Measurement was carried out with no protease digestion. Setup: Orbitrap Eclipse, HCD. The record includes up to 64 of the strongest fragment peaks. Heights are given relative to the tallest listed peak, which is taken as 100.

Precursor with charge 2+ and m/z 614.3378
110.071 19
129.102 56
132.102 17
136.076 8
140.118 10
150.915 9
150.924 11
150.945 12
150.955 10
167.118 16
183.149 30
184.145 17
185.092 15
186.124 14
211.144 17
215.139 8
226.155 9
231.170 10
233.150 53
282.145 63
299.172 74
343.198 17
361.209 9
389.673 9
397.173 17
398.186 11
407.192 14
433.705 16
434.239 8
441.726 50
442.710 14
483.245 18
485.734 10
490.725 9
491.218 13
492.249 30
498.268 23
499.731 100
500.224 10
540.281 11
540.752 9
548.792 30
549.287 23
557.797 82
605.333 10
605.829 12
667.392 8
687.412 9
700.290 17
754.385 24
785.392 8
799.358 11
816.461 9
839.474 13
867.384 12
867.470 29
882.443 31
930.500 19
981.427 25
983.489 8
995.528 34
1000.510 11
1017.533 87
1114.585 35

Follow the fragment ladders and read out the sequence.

Precursor m/z 614.3378, charge 2+, neutral mass 1226.661 Da.

y ions in order from the C-terminus, measured from water plus a proton (19.018):
y1 132.102: +113.084 = L/I
y2 233.150: +101.048 = T
y3 361.209: +128.059 = Q
y? 687.412: +326.203 = a gap, not read here
y? 816.461: +129.049 = E
y? 930.500: +114.039 = N
y? 1017.533: +87.033 = S
y? 1114.585: +97.052 = P
Step from the last y ion to MH+: 113.08 = L/I

In the b series, reading runs from the N-terminus and begins at a proton (1.007):
b2 211.144: +210.137 = maybe L/I + P; order not shown
b? 867.470: +656.326 = a gap, not read here
b? 995.528: +128.058 = Q
Mass difference, last b ion to MH+ minus H2O: 214.13 = maybe L/I + T; order not shown

These steps get as far as LPSNE[gap 326.203]QTL, leaving the gaps open. L is written for L/I.

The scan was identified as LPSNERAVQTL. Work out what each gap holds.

326.203 = RAV (calculated 326.207)
Total: 1226.662 Da calculated, 1226.661 Da from the precursor.

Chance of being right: 0.99
Peak identities: 132.102 y1, 183.149 a2, 185.092 int PS, 211.144 b2, 215.139 y2-H2O, 233.150 y2, 299.172 int AVQ, 343.198 y3-H2O, 361.209 y3, 434.239 b8 2+, 498.268 b9 2+, 540.281 b10-NH3 2+, 548.792 b10 2+, 549.287 y10-NH3 2+, 557.797 y10 2+, 605.333 precursor-H2O 2+, 605.829 precursor-NH3 2+, 687.412 y6, 816.461 y7, 839.474 a8, 867.470 b8, 930.500 y8, 995.528 b9, 1000.510 y9-NH3, 1017.533 y9, 1114.585 y10